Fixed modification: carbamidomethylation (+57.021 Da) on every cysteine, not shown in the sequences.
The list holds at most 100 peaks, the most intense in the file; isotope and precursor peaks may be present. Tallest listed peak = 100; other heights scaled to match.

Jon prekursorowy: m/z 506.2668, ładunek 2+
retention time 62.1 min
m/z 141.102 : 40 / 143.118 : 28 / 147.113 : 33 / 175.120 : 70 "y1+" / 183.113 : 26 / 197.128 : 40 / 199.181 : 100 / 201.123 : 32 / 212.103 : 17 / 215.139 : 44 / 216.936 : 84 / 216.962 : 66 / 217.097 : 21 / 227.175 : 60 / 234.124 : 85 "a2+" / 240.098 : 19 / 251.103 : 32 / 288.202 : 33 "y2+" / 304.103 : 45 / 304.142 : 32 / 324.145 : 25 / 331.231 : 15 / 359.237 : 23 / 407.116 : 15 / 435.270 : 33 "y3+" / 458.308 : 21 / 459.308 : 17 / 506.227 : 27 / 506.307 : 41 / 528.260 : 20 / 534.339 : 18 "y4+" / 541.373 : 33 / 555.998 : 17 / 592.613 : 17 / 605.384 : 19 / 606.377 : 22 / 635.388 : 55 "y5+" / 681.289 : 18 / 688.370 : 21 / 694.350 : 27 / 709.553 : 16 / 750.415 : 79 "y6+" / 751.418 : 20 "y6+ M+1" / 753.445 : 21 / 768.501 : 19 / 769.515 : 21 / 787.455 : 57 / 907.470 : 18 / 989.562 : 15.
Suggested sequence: NFDTVFLR [0.99]
PTMs: none
Calculated monoisotopic mass: 1010.5185 Da
Mass error: +0.5 ppm
Share of listed intensity explained: 24%
Source protein: AFG1-like ATPase (AFG1L, A0AAA9SFB8)
Protein positions: 366-373
Protein's organism: Bos taurus
Neutral mass: 1010.519 Da

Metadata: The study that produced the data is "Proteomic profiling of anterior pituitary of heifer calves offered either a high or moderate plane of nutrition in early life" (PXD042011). The specimen is from Bos taurus. Sample conditions: material: anterior pituitary; treatment: high plane of nutrition; time: 21 weeks of age. The protein sample was treated with trypsin for digestion. Tandem mass spectra were obtained on Q Exactive HF by means of HCD fragmentation.